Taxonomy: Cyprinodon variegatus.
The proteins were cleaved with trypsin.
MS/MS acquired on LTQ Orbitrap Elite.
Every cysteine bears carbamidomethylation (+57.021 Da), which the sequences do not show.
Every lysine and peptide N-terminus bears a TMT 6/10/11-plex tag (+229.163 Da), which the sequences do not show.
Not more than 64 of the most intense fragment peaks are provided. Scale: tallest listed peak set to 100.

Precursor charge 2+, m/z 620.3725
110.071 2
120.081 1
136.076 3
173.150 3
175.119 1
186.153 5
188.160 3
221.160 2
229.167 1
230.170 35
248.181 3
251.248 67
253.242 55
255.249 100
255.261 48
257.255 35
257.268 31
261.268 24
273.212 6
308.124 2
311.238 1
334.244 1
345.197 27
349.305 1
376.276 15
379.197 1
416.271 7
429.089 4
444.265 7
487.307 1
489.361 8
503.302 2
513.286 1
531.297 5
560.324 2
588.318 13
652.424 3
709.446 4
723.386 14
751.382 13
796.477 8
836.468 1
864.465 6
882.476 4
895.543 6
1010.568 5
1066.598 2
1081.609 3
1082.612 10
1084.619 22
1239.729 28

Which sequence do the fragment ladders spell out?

The precursor appears at m/z 620.3725 with charge 2+; its neutral mass is 1238.730 Da.

y series, read from the C-terminus, beginning at water plus a proton (19.018):
y1 376.276: +357.258 = K(+229.16)
y2 489.361: +113.085 = L/I
y3 652.424: +163.063 = Y
y4 709.446: +57.022 = G
y5 796.477: +87.031 = S
y6 895.543: +99.066 = V
What remains between the final y ion and the whole peptide (MH+)? 344.19 = D with the terminal +229.16

b series, N-terminal residue first, counted from a proton (1.007):
b1 345.197: +344.190 = D with the terminal +229.16
b2 444.265: +99.068 = V
b3 531.297: +87.032 = S
b4 588.318: +57.021 = G
b5 751.382: +163.064 = Y
b6 864.465: +113.083 = L/I
The gap from the last b ion to the whole peptide (MH+, less water) is 357.26, which corresponds to K(+229.16)

The matched sequence, DVSGYLK, has a theoretical mass of 1238.728 Da. Telling L from I takes more than these masses.

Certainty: 99%
Identified fragments:
y1 +K 376.276
y2 +L 489.361
y3 +Y 652.424
y4 +G 709.446
y5 +S 796.477
y6 +V 895.543
b1 +D 345.197
b2 +V 444.265
b3 +S 531.297
b4 +G 588.318
b5 +Y 751.382
b6 +L 864.465
b3-H2O 513.286
a2 416.271
a3 503.302
a4 560.324
a5 723.386
a6 836.468
precursor 1239.729
imm. Y 136.076
cleaved tag 230.170